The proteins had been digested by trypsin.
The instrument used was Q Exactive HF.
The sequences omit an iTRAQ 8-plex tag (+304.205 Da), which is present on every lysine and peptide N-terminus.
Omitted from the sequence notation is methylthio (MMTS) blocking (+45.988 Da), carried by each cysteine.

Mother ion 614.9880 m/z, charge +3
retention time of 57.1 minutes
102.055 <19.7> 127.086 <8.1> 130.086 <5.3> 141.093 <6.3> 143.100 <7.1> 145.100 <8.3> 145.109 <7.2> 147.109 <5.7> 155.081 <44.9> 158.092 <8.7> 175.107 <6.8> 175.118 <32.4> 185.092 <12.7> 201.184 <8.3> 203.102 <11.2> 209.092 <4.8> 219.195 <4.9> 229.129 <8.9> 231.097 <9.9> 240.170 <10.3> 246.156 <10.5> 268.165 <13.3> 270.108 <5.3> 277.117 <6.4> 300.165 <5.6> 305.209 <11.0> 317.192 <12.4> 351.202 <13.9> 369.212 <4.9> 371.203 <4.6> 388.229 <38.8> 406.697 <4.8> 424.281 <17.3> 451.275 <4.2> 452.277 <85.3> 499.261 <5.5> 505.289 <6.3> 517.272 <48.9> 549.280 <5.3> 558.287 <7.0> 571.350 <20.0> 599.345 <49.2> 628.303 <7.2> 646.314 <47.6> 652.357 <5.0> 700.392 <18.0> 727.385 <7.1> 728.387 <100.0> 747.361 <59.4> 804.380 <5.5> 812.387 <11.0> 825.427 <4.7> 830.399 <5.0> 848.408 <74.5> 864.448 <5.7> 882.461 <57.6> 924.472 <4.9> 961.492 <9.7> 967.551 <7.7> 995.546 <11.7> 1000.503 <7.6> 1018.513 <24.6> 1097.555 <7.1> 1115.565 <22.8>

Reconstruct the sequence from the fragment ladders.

The neutral mass calculated from the precursor m/z 614.9880 and charge 3+ is 1841.942 Da.

y ions: C-terminus first, starting mass water plus a proton (19.018):
y1 175.118: +156.100 = R
y2 246.156: +71.038 = A
y3 317.192: +71.036 = A
y4 388.229: +71.037 = A
y5 517.272: +129.043 = E
y6 646.314: +129.042 = E
y7 747.361: +101.047 = T
y8 848.408: +101.047 = T
y9 961.492: +113.084 = L/I
y10 1018.513: +57.021 = G
y11 1115.565: +97.052 = P
From the final y ion to the whole peptide (MH+): 727.38 = an open gap

From the N-terminus, the b series, with one proton (1.007) as its origin:
b1 452.277: +451.270 = F with the terminal +304.21
b2 599.345: +147.068 = F
b3 728.387: +129.042 = E
b5 882.461: +154.074 = tentatively G + P, order unknown
b6 995.546: +113.085 = L/I

With a calculated mass of 1841.947 Da, FFEPGLTTEEAAAR is the matched peptide. Caveat: nothing in these steps tells L from I.

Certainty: 99%
Ions assigned:
b3: 728.387
b1: 452.277
y8: 848.408
y7: 747.361
b5: 882.461
b2: 599.345
y5: 517.272
y6: 646.314
int. PG: 155.081
y4: 388.229
y1: 175.118
y10: 1018.513
y11: 1115.565
a2: 571.350
imm E: 102.055
a3: 700.392
a1: 424.281
int. PGL: 268.165
int. TT-H2O: 185.092
y3: 317.192
b6: 995.546
int. TT: 203.102
cleaved tag: 305.209
y2: 246.156
int. TE: 231.097
y9: 961.492
y2-NH3: 229.129
y1-NH3: 158.092
int. PG-CO: 127.086
a6: 967.551
y10-H2O: 1000.503
y6-H2O: 628.303
y11-H2O: 1097.555
y11++: 558.287
int. TT-CO: 175.107
int. FE: 277.117
b5-H2O: 864.448
y3-NH3: 300.165
y5-H2O: 499.261
y11-H2O++: 549.280
y8-H2O: 830.399
int. PGLT: 369.212
y4-NH3: 371.203